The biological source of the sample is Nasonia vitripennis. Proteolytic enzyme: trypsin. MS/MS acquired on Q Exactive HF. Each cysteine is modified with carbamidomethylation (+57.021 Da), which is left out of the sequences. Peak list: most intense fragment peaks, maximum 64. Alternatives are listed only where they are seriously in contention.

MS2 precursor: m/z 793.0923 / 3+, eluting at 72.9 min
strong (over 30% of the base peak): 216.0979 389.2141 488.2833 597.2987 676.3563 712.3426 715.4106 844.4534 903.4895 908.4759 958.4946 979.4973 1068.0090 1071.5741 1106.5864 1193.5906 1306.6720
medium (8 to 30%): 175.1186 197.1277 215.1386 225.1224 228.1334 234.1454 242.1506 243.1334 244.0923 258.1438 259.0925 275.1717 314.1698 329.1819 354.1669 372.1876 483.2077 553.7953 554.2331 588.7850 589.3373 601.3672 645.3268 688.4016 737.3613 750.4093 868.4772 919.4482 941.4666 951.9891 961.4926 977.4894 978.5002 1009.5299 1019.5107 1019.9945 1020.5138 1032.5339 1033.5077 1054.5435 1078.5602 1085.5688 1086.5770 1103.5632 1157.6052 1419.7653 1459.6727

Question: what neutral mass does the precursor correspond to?
Take the m/z, subtract 1.00728, multiply what remains by 3, and you get 2376.255 Da.

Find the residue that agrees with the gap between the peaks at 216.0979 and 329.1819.
It works out to 113.0840, which fits leucine or isoleucine (L/I) (residue mass 113.0841).

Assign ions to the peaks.
| m/z | ion |
|---|---|
| 275.17 | y2 +QK |
| 389.21 | y3 +N |
| 488.28 | y4 +V |
| 601.37 | y5 +I |
| 715.41 | y6 +N |
| 844.45 | y7 +E |
| 958.49 | y8 +N |
| 1071.57 | y9 +L |
| 216.10 | b2 +TN |
| 329.18 | b3 +I |
| 979.50 | b9 |
| 1078.56 | b10 +V |
| 1193.59 | b11 +D |
| 597.30 | b11^2 |
| 1306.67 | b12 +L |
| 1419.77 | b13 +L |
| 258.14 | y2-17 |
| 372.19 | y3-17 |
| 941.47 | y8-17 |
| 1054.54 | y9-17 |
| 961.49 | b9-18 |
| 588.79 | b11-17^2 |
| 645.33 | b12-17^2 |
| 228.13 | internal NI |
| 242.15 | internal IQ |
| 244.09 | internal NE |

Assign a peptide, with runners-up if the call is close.
TNIQNLHSAVDLLNENIVNQK (strong, 90%)